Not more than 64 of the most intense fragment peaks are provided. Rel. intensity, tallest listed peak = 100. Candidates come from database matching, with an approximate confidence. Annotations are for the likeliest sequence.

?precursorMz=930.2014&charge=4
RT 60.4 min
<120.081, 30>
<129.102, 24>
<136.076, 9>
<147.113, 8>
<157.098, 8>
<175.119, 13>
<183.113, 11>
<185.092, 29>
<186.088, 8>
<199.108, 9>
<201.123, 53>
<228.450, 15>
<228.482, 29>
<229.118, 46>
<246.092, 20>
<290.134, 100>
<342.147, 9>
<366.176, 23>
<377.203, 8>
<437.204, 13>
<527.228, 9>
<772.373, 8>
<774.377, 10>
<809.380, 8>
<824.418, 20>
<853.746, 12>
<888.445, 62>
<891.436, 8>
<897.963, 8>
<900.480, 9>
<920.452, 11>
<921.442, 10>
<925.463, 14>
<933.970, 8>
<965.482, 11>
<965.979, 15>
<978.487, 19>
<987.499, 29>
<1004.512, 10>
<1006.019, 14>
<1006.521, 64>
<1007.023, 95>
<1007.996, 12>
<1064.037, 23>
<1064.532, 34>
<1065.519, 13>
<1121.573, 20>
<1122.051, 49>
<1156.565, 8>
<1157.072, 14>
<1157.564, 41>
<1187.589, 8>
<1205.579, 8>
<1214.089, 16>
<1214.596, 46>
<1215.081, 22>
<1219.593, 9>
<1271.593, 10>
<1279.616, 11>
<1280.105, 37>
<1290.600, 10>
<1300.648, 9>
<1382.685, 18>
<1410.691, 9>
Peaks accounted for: 120.081 (imm(F)); 201.123 (a2); 229.118 (b2); 290.134 (y3); 366.176 (b3); 437.204 (y4); 824.418 (b17++); 888.445 (b18++); 891.436 (b9); 978.487 (b20-H2O++); 987.499 (b20++); 1004.512 (b10); 1064.532 (b22++); 1271.593 (y25-H2O++); 1382.685 (b14)
Peptide: VEHPNGTGVLGPHSPPAQPTPGPPDNTLQETGTFPSS
ID confidence: very likely, 90%
Modified residues: none
Formula: C162H245N45O56
Theoretical neutral mass: 3716.7707 Da
Precursor error: +1.6 ppm
Bonds covered: 11 of 36
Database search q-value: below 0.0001
Precursor neutral mass: 3716.776 Da

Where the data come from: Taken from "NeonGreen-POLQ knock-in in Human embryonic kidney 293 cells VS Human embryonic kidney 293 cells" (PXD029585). Organism of origin: Homo sapiens. Recorded for this sample: strain: HEK-293T; material: nuclear extract; extract: mNeonGreen-Trap immunoprecipitation. Peptides were produced with trypsin as the protease. Tandem mass spectra were obtained on Orbitrap Exploris 480 by means of HCD fragmentation.